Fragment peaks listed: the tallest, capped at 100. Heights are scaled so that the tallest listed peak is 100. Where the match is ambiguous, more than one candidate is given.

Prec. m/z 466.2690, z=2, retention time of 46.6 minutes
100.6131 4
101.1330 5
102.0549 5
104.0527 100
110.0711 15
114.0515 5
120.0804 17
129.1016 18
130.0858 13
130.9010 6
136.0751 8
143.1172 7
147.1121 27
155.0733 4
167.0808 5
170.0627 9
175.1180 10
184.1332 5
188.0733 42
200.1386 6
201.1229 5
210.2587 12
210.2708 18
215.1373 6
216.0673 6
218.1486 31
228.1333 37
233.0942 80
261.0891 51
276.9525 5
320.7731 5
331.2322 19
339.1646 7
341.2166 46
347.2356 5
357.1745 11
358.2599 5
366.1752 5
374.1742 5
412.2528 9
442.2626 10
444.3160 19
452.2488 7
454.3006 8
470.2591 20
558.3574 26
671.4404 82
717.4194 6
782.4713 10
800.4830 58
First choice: MELNLLAK (99%)
PTMs: none
Formula: C41H74N10O12S
Share of listed intensity explained: 75%
Backbone bonds with an ion: 7 of 7
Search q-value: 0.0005
Source protein: Prefoldin subunit 3 (LOC116286305, A0A6P8H7D5)
Explained peaks:
y1 147.1121
y2 218.1486
y3 331.2322
y4 444.3160
y5 558.3574
y6 671.4404
y7 800.4830
b2 261.0891
b3 374.1742
y1-H2O 129.1016
y1-NH3 130.0858
y2-H2O 200.1386
y2-NH3 201.1229
y7-H2O 782.4713
a2 233.0942
int LN 228.1333
int ELN-H2O 339.1646
int LNL 341.2166
int ELN 357.1745
int NLLA 412.2528
int LNLL 454.3006
int ELNL 470.2591
Imm-E 102.0549
Imm-M 104.0527

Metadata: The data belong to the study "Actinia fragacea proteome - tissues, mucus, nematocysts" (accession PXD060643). The specimen is from Actinia fragacea. The sample: extract: SDT buffer protein extract, trypsin digest. The proteins were cleaved with trypsin. The experiment used Q Exactive HF as its mass spectrometer.